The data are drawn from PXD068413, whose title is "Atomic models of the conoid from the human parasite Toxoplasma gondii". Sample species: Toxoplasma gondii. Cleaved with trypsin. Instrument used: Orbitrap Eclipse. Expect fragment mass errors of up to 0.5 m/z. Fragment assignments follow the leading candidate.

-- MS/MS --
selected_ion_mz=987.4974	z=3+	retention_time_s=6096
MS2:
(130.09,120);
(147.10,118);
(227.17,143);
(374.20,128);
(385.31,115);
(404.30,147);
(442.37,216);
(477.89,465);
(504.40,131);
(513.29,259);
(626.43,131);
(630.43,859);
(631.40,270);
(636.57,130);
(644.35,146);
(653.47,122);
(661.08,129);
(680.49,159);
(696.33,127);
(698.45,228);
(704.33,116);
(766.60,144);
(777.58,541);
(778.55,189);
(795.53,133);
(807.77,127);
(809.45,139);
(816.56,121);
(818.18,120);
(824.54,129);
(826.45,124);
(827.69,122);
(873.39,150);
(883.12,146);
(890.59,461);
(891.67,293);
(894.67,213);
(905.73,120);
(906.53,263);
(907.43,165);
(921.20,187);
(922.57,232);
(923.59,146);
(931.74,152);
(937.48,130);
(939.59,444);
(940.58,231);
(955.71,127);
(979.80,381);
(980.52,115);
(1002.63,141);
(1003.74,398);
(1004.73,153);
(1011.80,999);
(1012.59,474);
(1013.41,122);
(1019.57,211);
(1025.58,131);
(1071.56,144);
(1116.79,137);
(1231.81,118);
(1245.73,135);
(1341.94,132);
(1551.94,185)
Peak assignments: 147.10: y1 +K; 404.30: y4 +GSL; 630.43: y6 +PE; 777.58: y7 +F; 890.59: y8 +L; 1003.74: y9 +I; 1116.79: y10 +L; 1231.81: y11 +D; 1011.80: y18++; 1245.73: y22++; 698.45: b8; 826.45: b9 +Q; 939.59: b10 +L; 979.80: b19++; 1002.63: y18-H2O++; 680.49: b8-H2O; 809.45: b9-NH3; 922.57: b10-NH3; 1019.57: b11-NH3; 631.40: y6 iso1; 778.55: y7 iso1; 891.67: y8 iso1; 923.59: b10-NH3 iso1; 940.58: b10 iso1; 1004.73: y9 iso1
ID: AGGEGVNIQLPPNYGDM[Oxidation]DLILFPEGSLK
ID confidence: 90%
Elemental formula: C132H206N32O43S
Calculated mass: 2959.4637 Da
Mass error: +2.2 ppm
Bonds covered: 12 of 27
Protein match: PDI family protein (TGME49_232410, A0A125YMM3)
Location: 29-56
Species: Toxoplasma gondii
Observed mass: 2959.470 Da
Order taken from the database: A1-V6, N7-I8, P11-M17, P23-E24, G25-L27